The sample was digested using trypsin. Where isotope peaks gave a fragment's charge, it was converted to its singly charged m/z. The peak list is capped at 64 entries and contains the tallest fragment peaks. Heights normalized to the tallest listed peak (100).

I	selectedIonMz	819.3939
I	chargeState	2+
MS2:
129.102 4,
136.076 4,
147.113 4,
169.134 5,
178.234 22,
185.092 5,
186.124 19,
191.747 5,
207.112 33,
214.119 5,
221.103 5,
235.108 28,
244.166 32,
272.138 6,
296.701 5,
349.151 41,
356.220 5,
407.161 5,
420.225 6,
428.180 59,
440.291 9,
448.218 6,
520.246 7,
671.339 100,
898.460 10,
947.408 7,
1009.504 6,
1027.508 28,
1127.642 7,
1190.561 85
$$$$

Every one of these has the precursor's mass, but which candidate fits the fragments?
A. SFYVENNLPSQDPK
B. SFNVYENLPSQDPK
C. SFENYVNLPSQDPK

Choice B, SFNVYENLPSQDPK. Counting the matched b and y ions gives 5 for A, 9 for B and 5 for C.

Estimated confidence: 99%
Labelled peaks: y1-H2O at 129.10 | immonium Y at 136.08 | y1 at 147.11 | int. PS at 185.09 | int. NV-CO at 186.12 | a2 at 207.11 | int. NV at 214.12 | b2 at 235.11 | y2 at 244.17 | b3 at 349.15 | a4 at 420.23 | int. PSQD at 428.18 | b4 at 448.22 | y6 at 671.34 | y8 at 898.46 | y9-H2O at 1009.50 | y9 at 1027.51 | y10 at 1190.56